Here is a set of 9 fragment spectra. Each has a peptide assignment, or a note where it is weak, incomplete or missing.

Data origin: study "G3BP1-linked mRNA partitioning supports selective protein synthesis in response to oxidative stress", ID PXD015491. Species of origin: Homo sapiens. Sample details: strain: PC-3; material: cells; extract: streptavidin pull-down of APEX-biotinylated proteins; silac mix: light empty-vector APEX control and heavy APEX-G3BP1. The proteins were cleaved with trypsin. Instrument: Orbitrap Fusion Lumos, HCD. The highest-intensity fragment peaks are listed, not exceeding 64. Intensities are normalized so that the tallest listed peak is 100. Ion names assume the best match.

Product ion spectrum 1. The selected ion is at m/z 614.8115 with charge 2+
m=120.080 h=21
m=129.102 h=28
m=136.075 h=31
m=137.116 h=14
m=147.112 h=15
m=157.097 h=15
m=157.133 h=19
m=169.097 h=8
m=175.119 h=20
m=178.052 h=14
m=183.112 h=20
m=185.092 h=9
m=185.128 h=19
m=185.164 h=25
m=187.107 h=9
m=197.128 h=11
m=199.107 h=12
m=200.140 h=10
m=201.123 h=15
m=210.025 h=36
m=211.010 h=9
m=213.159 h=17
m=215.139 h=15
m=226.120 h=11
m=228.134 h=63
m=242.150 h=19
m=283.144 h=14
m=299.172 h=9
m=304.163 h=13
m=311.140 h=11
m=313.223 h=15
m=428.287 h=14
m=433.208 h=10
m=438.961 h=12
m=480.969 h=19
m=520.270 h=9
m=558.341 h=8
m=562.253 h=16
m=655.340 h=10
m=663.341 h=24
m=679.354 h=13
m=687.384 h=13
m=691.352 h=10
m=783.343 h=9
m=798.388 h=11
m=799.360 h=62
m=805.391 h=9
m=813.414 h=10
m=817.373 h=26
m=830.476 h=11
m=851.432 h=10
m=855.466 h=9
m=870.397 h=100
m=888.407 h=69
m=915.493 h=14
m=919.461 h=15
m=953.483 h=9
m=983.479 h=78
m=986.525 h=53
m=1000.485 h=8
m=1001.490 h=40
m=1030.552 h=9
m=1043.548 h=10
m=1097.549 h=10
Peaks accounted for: nothing assigned
Shortlist: unidentified

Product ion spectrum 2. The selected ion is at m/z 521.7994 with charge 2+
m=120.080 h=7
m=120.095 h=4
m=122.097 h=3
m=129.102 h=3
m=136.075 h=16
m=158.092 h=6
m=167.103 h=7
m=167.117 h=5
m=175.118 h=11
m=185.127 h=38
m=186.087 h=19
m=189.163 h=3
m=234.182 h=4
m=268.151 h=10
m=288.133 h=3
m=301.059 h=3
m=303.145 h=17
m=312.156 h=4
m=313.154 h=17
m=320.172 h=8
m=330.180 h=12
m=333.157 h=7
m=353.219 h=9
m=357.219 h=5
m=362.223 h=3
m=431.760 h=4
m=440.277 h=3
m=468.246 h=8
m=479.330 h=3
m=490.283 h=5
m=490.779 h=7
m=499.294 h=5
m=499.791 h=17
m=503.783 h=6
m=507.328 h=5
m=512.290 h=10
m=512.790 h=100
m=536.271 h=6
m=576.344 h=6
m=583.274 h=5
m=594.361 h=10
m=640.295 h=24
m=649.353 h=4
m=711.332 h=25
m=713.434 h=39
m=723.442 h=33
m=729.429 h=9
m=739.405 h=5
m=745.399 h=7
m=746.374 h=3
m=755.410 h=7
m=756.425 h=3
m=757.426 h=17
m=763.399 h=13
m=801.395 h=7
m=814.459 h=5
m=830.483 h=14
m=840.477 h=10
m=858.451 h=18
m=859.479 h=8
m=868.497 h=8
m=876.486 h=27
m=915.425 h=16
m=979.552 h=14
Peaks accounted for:
185.13 → y1+
536.27 → y4+
649.35 → y5+
763.40 → y6+
876.49 → y7+
507.33 → b4+
594.36 → b5+
757.43 → b6+
167.12 → y1-H2O+
746.37 → y6-NH3+
576.34 → b5-H2O+
739.41 → b6-H2O+
479.33 → a4+
729.43 → a6+
512.79 → parent-H2O++
136.08 → imm(Y)
Shortlist: {"R(+10.01)LNISYTR(+10.01)": "99%"}
Calculated monoisotopic mass: 1041.5834 Da | From protein: Methylcrotonoyl-CoA carboxylase subunit alpha, mitochondrial (MCCC1, Q96RQ3) | Order taken from the database: none

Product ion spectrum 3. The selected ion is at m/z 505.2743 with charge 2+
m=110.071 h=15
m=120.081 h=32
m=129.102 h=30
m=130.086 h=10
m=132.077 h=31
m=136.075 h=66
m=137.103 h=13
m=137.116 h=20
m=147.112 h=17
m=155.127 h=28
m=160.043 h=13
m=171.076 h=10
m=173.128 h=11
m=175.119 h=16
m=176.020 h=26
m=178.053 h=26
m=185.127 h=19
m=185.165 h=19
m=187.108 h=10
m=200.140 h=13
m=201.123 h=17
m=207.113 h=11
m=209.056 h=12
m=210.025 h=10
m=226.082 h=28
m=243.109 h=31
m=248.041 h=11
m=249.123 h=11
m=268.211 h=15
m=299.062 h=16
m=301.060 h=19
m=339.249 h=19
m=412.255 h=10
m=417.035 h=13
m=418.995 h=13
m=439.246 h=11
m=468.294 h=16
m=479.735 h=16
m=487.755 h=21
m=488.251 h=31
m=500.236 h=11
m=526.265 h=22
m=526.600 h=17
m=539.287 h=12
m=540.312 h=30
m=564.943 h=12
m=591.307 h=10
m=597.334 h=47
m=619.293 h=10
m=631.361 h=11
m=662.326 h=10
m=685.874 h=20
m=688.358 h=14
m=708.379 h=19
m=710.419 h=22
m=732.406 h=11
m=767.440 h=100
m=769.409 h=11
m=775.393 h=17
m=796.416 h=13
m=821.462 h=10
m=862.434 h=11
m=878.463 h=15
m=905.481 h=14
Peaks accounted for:
155.13 → y1+
268.21 → y2+
339.25 → y3+
468.29 → y4+
597.33 → y5+
710.42 → y6+
767.44 → y7+
243.11 → b2+
137.12 → y1-H2O+
878.46 → y8-NH3+
439.25 → y8-H2O++
226.08 → b2-NH3+
Shortlist: {"NQGIEEALK(+8.01)": "99%"}
Calculated monoisotopic mass: 1008.5331 Da | From protein: Vinculin (VCL, P18206) | Order taken from the database: N1-Q2

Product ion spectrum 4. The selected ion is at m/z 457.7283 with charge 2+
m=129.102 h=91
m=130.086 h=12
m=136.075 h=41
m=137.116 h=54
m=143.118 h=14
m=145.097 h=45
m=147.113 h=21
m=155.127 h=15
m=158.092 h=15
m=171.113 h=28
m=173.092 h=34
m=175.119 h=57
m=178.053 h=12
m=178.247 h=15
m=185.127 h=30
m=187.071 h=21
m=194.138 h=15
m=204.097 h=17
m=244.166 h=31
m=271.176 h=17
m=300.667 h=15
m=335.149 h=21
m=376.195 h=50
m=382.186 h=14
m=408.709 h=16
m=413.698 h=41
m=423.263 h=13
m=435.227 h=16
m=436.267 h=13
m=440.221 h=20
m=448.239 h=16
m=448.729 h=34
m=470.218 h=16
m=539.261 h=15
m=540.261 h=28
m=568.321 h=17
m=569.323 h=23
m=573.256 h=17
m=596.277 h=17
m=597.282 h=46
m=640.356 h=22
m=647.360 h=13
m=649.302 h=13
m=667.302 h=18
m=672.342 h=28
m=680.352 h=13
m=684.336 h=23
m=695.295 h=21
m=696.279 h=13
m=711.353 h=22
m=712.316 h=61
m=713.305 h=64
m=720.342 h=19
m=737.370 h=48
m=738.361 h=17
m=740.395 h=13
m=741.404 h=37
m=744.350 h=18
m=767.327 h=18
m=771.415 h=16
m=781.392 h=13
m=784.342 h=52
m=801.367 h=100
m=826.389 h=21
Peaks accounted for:
204.10 → y2+
744.35 → y6+
801.37 → y7+
171.11 → b2+
436.27 → b4+
711.35 → b6+
187.07 → y2-NH3+
737.37 → y7-CH4SO+
784.34 → y7-NH3+
647.36 → b6-CH4SO+
143.12 → a2+
448.73 → parent-H2O++
Shortlist: {"IGK(+8.01)EM(+15.99)QNA": "98%"}
Calculated monoisotopic mass: 913.4419 Da | Order taken from the database: K3-E4, M5-Q6, N7-A8

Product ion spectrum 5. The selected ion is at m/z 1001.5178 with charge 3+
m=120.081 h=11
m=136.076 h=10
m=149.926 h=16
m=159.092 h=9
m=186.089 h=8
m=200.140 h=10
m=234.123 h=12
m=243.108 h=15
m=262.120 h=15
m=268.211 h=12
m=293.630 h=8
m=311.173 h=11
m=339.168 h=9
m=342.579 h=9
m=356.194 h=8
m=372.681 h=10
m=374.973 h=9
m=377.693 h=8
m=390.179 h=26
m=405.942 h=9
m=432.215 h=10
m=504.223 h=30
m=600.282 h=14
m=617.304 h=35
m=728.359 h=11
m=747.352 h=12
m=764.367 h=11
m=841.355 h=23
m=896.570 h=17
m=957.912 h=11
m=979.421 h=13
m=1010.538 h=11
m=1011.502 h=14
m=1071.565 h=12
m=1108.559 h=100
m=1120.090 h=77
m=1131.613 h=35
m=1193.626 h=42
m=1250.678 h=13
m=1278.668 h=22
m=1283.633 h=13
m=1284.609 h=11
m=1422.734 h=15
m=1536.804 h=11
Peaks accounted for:
268.21 → y2+
728.36 → y6+
1011.50 → y9+
1108.56 → y10+
1422.73 → y13+
1071.57 → y20++
1120.09 → y21++
1193.63 → y22++
262.12 → b2+
390.18 → b3+
504.22 → b4+
617.30 → b5+
764.37 → b6+
600.28 → b5-NH3+
747.35 → b6-NH3+
234.12 → a2+
243.11 → QN internal
356.19 → QNI internal
120.08 → imm(F)
Shortlist: {"NFQNIFPPSATLHLSNIPPSVSEEDLK(+8.01)": "90%"}
Calculated monoisotopic mass: 3001.5277 Da | From protein: Polypyrimidine tract-binding protein 1 (PTBP1, P26599) | Order taken from the database: N1-F2, P8-L14, S15-I17, P19-V21, S22-D25, L26-K27

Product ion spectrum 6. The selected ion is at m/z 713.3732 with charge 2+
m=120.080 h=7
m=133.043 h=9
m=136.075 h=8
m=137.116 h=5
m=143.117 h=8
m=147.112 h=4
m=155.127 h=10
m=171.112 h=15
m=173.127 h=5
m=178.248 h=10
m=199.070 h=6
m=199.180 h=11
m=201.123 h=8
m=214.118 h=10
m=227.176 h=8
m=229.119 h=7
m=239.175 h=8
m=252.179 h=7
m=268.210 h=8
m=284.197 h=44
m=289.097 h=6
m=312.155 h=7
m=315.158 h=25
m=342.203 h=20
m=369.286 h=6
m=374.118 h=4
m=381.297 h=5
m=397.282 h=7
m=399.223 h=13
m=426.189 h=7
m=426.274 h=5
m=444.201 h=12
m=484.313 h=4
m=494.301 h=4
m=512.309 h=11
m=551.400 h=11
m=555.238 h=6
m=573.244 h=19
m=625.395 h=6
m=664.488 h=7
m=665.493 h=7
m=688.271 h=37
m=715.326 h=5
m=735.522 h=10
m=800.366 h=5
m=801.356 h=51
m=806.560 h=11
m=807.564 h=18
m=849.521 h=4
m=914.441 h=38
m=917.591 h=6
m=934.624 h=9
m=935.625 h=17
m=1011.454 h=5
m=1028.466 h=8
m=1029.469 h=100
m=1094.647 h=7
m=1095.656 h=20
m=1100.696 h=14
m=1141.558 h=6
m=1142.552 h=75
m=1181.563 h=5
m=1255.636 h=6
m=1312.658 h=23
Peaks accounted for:
155.13 → y1+
315.16 → y2+
444.20 → y3+
573.24 → y4+
688.27 → y5+
801.36 → y6+
914.44 → y7+
1029.47 → y8+
1142.55 → y9+
1255.64 → y10+
1312.66 → y11+
171.11 → b2+
284.20 → b3+
397.28 → b4+
512.31 → b5+
625.40 → b6+
137.12 → y1-H2O+
426.19 → y3-H2O+
555.24 → y4-H2O+
1011.45 → y8-H2O+
494.30 → b5-H2O+
143.12 → a2+
369.29 → a4+
484.31 → a5+
199.18 → IL-CO internal
201.12 → LD-CO internal
227.18 → IL internal
229.12 → LD internal
342.20 → ILD internal
374.12 → DEE internal
399.22 → GILD internal
133.04 → imm(C(cam))
Shortlist: {"LGILDLLDEEC(+57.02)K(+8.01)": "99%"}
Calculated monoisotopic mass: 1424.7312 Da | Order taken from the database: none

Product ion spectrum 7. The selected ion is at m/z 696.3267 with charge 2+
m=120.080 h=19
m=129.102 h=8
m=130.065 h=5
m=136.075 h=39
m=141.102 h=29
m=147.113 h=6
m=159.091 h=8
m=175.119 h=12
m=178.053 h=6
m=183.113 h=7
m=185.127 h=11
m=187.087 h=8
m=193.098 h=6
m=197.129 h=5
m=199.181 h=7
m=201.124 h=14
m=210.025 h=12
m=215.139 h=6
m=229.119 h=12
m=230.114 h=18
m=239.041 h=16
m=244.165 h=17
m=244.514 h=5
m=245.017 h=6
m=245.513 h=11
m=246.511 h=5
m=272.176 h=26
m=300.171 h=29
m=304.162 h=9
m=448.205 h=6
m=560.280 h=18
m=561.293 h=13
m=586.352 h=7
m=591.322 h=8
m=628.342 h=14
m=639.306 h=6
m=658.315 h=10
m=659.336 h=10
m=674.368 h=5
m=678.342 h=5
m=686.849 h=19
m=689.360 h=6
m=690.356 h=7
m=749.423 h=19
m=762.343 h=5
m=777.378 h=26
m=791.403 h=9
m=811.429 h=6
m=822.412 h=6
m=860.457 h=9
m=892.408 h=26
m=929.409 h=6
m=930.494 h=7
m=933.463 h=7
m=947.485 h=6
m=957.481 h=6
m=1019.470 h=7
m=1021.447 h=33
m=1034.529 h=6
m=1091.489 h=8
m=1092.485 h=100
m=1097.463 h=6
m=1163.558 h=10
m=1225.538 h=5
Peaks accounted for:
185.13 → y1+
777.38 → y7+
892.41 → y8+
1021.45 → y9+
1092.49 → y10+
300.17 → b2+
272.18 → a2+
120.08 → imm(F)
159.09 → imm(W)
Shortlist: {"LWAEDGEFTSAR(+10.01)": "99%"}
Calculated monoisotopic mass: 1390.6393 Da | From protein: PALM2-AKAP2 fusion protein (PALM2AKAP2, Q9Y2D5) | Order taken from the database: L1-W2, G6-A11

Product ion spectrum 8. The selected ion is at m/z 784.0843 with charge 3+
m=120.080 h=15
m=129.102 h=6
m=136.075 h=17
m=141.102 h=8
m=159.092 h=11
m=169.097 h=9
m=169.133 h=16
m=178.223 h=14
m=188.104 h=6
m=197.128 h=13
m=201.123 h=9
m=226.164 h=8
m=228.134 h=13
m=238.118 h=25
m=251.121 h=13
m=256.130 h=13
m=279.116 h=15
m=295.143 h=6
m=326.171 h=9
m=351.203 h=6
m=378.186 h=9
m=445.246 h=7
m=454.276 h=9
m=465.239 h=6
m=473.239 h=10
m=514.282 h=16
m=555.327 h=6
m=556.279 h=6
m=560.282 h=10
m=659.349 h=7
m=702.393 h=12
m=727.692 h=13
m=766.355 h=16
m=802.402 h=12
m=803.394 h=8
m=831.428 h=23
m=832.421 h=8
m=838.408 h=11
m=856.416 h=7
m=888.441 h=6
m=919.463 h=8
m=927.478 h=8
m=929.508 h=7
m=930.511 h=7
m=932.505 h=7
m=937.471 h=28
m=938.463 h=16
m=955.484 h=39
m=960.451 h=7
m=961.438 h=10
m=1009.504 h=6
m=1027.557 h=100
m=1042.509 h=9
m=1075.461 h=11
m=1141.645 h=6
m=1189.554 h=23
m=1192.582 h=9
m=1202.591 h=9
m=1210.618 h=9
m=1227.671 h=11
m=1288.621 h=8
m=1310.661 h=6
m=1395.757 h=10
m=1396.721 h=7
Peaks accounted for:
226.16 → y2+
454.28 → y4+
555.33 → y5+
702.39 → y6+
831.43 → y7+
930.51 → y8+
1027.56 → y9+
514.28 → y9++
1227.67 → y11+
1395.76 → y13+
856.42 → b10+
955.48 → b11+
1210.62 → b14+
295.14 → b4-H2O+
838.41 → b10-H2O+
937.47 → b11-H2O+
938.46 → b11-NH3+
188.10 → a3+
141.10 → PA-CO internal
169.10 → PA internal
169.13 → VP-CO internal
197.13 → VP internal
201.12 → SL internal
228.13 → LN internal
238.12 → PAS-H2O internal
256.13 → PAS internal
326.17 → PVE internal
473.24 → PVEF internal
120.08 → imm(F)
Shortlist: {"ASGPGLNTTGVPASLPVEFTIDAK(+8.01)": "90%"}
Calculated monoisotopic mass: 2349.2307 Da | From protein: Filamin-A (FLNA, P21333) | Order taken from the database: A1-G10, P12-A13, I21-D22, A23-K24

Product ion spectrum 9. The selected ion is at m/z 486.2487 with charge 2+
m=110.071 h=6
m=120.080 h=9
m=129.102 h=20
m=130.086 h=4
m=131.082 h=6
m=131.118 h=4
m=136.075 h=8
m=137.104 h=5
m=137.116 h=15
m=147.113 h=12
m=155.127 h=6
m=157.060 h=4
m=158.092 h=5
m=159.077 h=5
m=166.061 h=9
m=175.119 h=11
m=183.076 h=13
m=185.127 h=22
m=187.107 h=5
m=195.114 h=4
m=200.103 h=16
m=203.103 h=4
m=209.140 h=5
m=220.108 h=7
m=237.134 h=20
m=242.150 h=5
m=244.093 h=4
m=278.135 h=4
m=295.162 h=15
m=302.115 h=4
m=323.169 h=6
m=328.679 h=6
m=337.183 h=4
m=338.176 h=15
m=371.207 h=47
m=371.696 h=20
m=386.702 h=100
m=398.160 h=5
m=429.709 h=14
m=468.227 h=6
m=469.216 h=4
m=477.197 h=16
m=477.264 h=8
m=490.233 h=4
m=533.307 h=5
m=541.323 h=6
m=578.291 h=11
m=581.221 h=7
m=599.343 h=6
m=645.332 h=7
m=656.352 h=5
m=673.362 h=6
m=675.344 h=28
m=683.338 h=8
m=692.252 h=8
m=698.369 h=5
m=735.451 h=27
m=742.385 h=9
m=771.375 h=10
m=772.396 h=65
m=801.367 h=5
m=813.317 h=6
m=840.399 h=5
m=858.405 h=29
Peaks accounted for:
185.13 → y1+
242.15 → y2+
541.32 → y4+
656.35 → y5+
328.68 → y5++
771.38 → y6+
858.41 → y7+
429.71 → y7++
840.40 → y7-H2O+
136.08 → imm(Y)
Shortlist: {"ISDDK(+8.01)YGR(+10.01)": "90%"}
Calculated monoisotopic mass: 970.4839 Da | From protein: Coatomer subunit delta (ARCN1, P48444) | Order taken from the database: K5-Y6